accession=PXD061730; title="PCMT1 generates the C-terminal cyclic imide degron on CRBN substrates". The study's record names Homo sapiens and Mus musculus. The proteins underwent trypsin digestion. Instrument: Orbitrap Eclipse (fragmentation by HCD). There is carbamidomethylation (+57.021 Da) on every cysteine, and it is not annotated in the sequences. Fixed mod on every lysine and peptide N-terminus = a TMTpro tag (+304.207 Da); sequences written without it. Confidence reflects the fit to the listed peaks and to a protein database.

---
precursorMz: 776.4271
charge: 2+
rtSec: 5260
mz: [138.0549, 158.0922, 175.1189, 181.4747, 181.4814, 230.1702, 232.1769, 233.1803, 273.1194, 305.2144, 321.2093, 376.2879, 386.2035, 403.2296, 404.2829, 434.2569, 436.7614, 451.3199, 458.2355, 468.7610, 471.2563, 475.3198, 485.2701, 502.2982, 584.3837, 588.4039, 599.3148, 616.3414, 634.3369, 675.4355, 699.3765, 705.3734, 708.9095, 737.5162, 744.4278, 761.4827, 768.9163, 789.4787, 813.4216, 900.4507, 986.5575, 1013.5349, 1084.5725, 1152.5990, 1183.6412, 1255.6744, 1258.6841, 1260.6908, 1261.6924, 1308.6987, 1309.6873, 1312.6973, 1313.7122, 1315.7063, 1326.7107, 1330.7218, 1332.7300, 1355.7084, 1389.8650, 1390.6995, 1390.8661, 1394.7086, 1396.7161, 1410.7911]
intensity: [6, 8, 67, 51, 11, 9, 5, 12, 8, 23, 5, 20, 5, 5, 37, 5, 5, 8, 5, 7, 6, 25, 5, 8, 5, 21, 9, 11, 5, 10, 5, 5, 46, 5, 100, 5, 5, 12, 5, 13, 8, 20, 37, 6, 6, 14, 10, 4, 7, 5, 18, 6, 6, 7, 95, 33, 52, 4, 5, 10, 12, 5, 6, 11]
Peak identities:
mz,ion
175.1189,y1 +R
403.2296,y3 +ID
502.2982,y4 +V
616.3414,y5 +N
404.2829,b1 +V
475.3198,b2 +A
588.4039,b3 +L
675.4355,b4 +S
789.4787,b5 +N
158.0922,y1-17
273.1194,y2-17
386.2035,y3-17
485.2701,y4-17
599.3148,y5-17
699.3765,y6-64
813.4216,y7-64
900.4507,y8-64
1013.5349,y9-64
1084.5725,y10-64
986.5575,b7-64
376.2879,a1
761.4827,a5
744.4278,prec-64^2+
305.2144,intact tag
Candidate: VALSNM(ox)NVIDR
Estimated probability: 99%
Molecular formula: C59[13C]7H115N17[15N]2O21S | Calculated mass: 1550.8411 Da | Cleavages seen: 9 of 10 | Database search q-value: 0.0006 | Residues the ladder does not order: I9-D10